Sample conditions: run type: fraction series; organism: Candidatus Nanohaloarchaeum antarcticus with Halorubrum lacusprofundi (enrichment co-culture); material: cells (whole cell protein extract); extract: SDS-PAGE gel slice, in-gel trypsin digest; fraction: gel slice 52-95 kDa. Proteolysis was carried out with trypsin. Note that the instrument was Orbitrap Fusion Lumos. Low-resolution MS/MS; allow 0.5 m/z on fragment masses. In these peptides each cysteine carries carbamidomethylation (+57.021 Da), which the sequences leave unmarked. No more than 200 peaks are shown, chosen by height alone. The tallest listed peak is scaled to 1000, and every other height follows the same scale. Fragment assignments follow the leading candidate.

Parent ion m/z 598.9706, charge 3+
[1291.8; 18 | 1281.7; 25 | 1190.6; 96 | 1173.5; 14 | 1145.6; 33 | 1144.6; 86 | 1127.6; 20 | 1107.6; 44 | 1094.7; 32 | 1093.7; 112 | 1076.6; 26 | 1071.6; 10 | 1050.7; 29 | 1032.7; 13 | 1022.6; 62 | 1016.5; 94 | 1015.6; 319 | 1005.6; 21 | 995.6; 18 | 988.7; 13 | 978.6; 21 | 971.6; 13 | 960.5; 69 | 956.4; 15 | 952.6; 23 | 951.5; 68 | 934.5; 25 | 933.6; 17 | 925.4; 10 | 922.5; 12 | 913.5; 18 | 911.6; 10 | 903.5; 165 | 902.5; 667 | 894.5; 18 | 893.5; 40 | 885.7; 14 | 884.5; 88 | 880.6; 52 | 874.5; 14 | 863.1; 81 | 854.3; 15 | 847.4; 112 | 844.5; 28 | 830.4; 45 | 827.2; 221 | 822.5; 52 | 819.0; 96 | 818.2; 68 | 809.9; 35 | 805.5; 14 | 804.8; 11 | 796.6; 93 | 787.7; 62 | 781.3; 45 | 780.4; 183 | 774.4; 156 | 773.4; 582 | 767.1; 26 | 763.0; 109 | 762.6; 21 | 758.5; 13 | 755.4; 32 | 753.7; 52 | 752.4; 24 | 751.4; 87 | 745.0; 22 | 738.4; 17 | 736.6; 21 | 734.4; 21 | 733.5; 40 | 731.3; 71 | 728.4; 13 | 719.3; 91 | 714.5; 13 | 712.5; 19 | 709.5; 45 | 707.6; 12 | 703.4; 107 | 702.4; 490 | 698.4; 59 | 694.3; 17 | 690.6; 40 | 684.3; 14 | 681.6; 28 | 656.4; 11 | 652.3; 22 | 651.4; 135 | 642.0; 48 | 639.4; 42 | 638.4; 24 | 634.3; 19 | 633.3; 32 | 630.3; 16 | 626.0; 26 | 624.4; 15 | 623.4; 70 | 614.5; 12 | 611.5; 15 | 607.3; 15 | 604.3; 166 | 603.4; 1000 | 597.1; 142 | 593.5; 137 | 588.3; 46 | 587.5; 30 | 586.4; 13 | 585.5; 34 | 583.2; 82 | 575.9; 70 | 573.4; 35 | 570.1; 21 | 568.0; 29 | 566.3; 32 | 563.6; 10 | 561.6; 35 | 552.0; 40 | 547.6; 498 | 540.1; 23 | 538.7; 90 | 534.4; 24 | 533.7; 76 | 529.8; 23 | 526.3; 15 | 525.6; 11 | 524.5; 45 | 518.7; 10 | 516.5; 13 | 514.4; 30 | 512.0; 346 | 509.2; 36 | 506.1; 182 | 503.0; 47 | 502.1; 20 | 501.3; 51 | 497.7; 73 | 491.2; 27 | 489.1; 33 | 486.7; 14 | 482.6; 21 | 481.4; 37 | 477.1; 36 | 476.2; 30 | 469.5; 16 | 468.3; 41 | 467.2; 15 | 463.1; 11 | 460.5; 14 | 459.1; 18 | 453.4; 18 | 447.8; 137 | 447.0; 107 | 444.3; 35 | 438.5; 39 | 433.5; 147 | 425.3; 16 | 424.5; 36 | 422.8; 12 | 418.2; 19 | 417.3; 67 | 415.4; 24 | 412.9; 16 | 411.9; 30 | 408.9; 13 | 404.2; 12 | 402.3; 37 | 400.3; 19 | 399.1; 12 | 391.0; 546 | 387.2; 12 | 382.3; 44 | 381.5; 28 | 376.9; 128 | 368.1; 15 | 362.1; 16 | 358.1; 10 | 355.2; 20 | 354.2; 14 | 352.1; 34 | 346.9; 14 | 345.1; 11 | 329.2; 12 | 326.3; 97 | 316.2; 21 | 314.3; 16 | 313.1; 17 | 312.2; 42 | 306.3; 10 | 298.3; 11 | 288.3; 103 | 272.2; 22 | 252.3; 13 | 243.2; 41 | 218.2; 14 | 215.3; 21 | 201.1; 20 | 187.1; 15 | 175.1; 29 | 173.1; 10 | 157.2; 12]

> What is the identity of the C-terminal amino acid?
Arginine, R.

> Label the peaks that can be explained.
603.4 y5, 902.5 y8, 773.4 y7, 391.0 b7(2+), 547.6 b10(2+), 702.4 y6, 512.0 b9(2+), 1015.6 y9, 827.2 y14(2+), 780.4 b7, 604.3 y5 isotope, 903.5 y8 isotope, 774.4 y7 isotope, 651.4 b6, 1093.7 b10, 703.4 y6 isotope, 288.3 y2, 326.3 b6(2+), 1016.5 y9 isotope, 884.5 y8-H2O, 1144.6 y10, 417.3 y3, 1022.6 b9, 698.4 y12(2+), 781.3 b7 isotope, 893.5 b8, 1145.6 y10 isotope, 1094.7 b10 isotope, 514.4 b5, 175.1 y1, 1281.7 y11, 272.2 b3, 652.3 b6 isotope, 418.2 y3 isotope, 894.5 b8 isotope, 885.7 y8-H2O isotope

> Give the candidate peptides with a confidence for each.
1. AAEKNHEIEAVGEELR, 0.99

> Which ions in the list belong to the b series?
b3, b5, b6, b7, b8, b9 and b10.